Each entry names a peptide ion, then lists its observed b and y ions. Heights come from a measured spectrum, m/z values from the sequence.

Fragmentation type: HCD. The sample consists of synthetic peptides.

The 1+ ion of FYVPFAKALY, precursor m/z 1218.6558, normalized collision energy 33
295.1652  5 y2
311.1390  100 b2
410.2074  24 b3
494.2973  63 y4
507.2602  15 b4
565.3344  30 y5
654.3286  5 b5
712.4028  3 y6
725.3657  23 b6
809.4556  93 y7
853.4607  10 b7
908.5240  10 y8
924.4978  97 b8
1037.5819  34 b9

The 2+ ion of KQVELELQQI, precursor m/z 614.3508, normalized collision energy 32
132.1019  13 y1
257.1608  7 b2
260.1605  29 y2
356.2292  19 b3
364.2029  6 b6(2+)
388.2191  6 y3
420.7449  7 b7(2+)
484.7742  2 b8(2+)
485.2718  17 b4
548.8035  4 b9(2+)
598.3559  34 b5
727.3985  100 b6
840.4825  61 b7
872.4724  2 y7
968.5411  45 b8
1096.5997  7 b9

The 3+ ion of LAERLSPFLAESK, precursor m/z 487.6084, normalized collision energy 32
147.1128  16 y1
185.1284  25 b2
217.6159  1 y4(2+)
234.1448  88 y2
235.6397  2 b4(2+)
274.1579  4 y5(2+)
292.1818  2 b5(2+)
314.1711  6 b3
335.6978  9 b6(2+)
363.1874  21 y3
384.2242  21 b7(2+)
396.2185  23 y7(2+)
434.2245  68 y4
457.7584  12 b8(2+)
470.2722  16 b4
514.3004  1 b9(2+)
547.3086  69 y5
574.3271  8 y10(2+)
583.3562  8 b5
638.8484  49 y11(2+)
670.3882  75 b6
674.3670  100 y12(2+)
694.3770  32 y6
791.4298  26 y7
878.4618  4 y8
914.5094  51 b8
991.5459  2 y9
1027.5935  2 b9
1098.6306  1 b10

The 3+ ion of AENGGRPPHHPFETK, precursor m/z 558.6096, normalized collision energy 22
147.1128  3 y1
201.0870  28 b2
248.1605  16 y2
315.1299  3 b3
379.6952  7 y6(2+)
458.7228  5 b9(2+)
527.2523  19 b10(2+)
585.2739  2 b6
621.3243  14 y5
651.8387  7 y11(2+)
680.3495  23 y12(2+)
713.8342  33 b13(2+)
737.3709  100 y13(2+)
758.3832  3 y6
916.4384  3 b9

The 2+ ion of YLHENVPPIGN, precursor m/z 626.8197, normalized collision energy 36
133.0608  100 y1
190.0822  14 y2
277.1547  12 b2
400.2191  16 y4
414.2136  11 b3
427.2138  14 b7(2+)
497.2718  39 y5
545.2880  7 y10(2+)
657.2991  20 b5
756.3675  58 b6

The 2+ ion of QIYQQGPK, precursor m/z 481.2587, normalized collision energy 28
147.1128  19 y1
244.1656  18 y2
301.1870  21 y3
360.6874  45 y6(2+)
405.2133  11 b3
429.2456  29 y4
557.3042  43 y5
720.3675  100 y6
815.4046  13 b7

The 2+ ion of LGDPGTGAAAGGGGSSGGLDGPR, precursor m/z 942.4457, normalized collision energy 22
175.1190  2 y1
272.1717  3 y2
329.1932  34 y3
440.2140  3 b5
444.2201  6 y4
541.2617  18 b6
598.2831  6 b7
614.3256  4 y6
669.3203  19 b8
671.3471  11 y7
740.3574  22 b9
751.3531  3 y19(2+)
758.3792  7 y8
799.8795  100 y20(2+)
811.3945  26 b10
845.4112  5 y9
868.4159  10 b11
902.4326  10 y10
925.4374  18 b12
959.4541  11 y11
982.4589  3 b13
1016.4756  20 y12
1073.4971  59 y13
1126.5123  10 b15
1144.5342  40 y14
1215.5713  30 y15
1270.5658  4 b17
1286.6084  10 y16
1327.5873  3 b18
1343.6299  26 y17
1444.6775  3 y18
1555.6984  5 b20

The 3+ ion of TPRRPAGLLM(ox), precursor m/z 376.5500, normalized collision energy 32
166.0532  73 y1
256.1586  8 b4(2+)
279.1373  5 y2
368.7143  53 b7(2+)
425.2563  100 b8(2+)
481.7983  29 b9(2+)
736.4213  3 b7
849.5054  7 b8

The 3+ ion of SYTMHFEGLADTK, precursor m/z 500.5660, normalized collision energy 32
147.1128  21 y1
248.1605  100 y2
251.1026  18 b2
352.1503  10 b3
363.1874  13 y3
434.2245  19 y4
509.2536  90 y9(2+)
547.3086  4 y5
574.7739  12 y10(2+)
604.3301  29 y6
620.2497  1 b5
625.2977  44 y11(2+)
706.8294  7 y12(2+)
733.3727  25 y7
767.3181  1 b6
880.4411  53 y8
896.3607  1 b7
953.3822  4 b8
1017.5000  19 y9
1148.5405  1 y10

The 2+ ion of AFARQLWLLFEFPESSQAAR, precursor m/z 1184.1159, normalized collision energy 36
175.1190  100 y1
219.1128  34 b2
446.2510  66 b4
574.3096  17 b5
619.3158  80 y6
845.4112  52 y8
873.4730  18 b7
986.5571  33 b8
992.4796  73 y9
1099.6411  35 b9
1121.5222  20 y10
1246.7095  19 b10
1268.5906  54 y11
1375.7521  58 b11
1381.6747  57 y12
1494.7587  56 y13
1522.8206  24 b12
1680.8380  25 y14
1748.9159  21 b14
1793.9221  16 y15

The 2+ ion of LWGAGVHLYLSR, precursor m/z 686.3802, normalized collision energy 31
175.1190  8 y1
262.1510  7 y2
300.1707  20 b2
357.1921  17 b3
375.2350  8 y3
394.7243  17 y6(2+)
428.2292  3 b4
444.2585  2 y7(2+)
472.7693  11 y8(2+)
485.2507  3 b5
508.2878  14 y9(2+)
536.7985  51 y10(2+)
538.2984  22 y4
584.3191  4 b6
629.8382  56 y11(2+)
651.3824  25 y5
721.3780  6 b7
788.4413  52 y6
834.4621  3 b8
887.5098  9 y7
944.5312  30 y8
997.5254  3 b9
1015.5684  12 y9
1072.5898  100 y10
1110.6095  1 b10
1197.6415  1 b11
1258.6691  6 y11

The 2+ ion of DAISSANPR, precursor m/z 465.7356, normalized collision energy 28
175.1190  3 y1
187.0713  19 b2
272.1717  7 y2
300.1554  11 b3
372.7036  6 y7(2+)
386.2146  3 y3
457.2518  10 y4
544.2838  26 y5
631.3158  100 y6
744.3999  10 y7
756.3522  6 b8

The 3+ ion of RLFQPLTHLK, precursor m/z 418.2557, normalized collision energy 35
147.1128  9 y1
199.1315  1 y3(2+)
209.1341  2 b3(2+)
249.6554  2 y4(2+)
260.1969  15 y2
270.1924  47 b2
273.1634  5 b4(2+)
306.1974  1 y5(2+)
354.7238  8 y6(2+)
397.2558  21 y3
417.2609  100 b3
498.3035  41 y4
545.3195  60 b4
611.3875  16 y5
708.4403  32 y6
755.4563  1 b6
856.5040  1 b7

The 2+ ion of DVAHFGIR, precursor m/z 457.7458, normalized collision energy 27
175.1190  11 y1
215.1026  42 b2
286.1397  5 b3
288.2030  2 y2
315.1795  82 y5(2+)
345.2245  27 y3
350.6981  100 y6(2+)
400.2323  20 y7(2+)
423.1987  16 b4
492.2929  73 y4
570.2671  5 b5
627.2885  3 b6
629.3518  44 y5
700.3889  61 y6
740.3726  3 b7
799.4573  1 y7